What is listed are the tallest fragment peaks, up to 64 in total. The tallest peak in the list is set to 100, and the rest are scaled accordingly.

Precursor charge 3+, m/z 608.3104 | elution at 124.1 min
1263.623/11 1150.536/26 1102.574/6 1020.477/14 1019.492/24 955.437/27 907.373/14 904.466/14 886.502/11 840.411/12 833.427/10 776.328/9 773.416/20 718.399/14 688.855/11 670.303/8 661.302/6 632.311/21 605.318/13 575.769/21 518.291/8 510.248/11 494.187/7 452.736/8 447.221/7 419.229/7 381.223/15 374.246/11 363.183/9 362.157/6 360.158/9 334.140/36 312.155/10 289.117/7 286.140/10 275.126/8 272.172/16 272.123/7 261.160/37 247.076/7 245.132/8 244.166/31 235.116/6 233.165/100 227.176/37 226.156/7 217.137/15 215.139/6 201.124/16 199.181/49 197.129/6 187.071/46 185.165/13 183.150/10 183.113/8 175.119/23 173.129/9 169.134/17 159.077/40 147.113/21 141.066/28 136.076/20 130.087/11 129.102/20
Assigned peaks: 147.113: y1 +K, 244.166: y2 +P, 381.223: y3 +H, 605.318: y5 +SH, 718.399: y6 +L, 833.427: y7 +D, 904.466: y8 +A, 452.736: y8^2, 1019.492: y9 +D, 510.248: y9^2, 1150.536: y10 +M, 575.769: y10^2, 1263.623: y11 +L, 632.311: y11^2, 688.855: y12^2 +I, 187.071: b2 +GE, 334.140: b3 +F, 447.221: b4 +I, 129.102: y1-18, 130.087: y1-17, 226.156: y2-18, 159.077: a2, 419.229: a4, 360.158: internal LMD, 362.157: internal SHH, 374.246: internal FII
ID: GEFIILMDADLSHHPK
Estimated confidence: 99%
Not ruled out: -
Mods: none
Calculated mass: 1821.9084 Da
Explained intensity: 42%
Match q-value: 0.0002
From protein: Dolichol-phosphate mannosyltransferase subunit 1 (dpm-1, Q9TYJ7)
Position in protein: 89-104
Protein's organism: Caenorhabditis elegans

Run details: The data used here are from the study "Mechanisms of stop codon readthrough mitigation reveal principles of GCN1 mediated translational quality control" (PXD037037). Species listed for the study: Caenorhabditis elegans and Homo sapiens. enzyme=trypsin. Note that the data were acquired on Q Exactive HF with HCD fragmentation.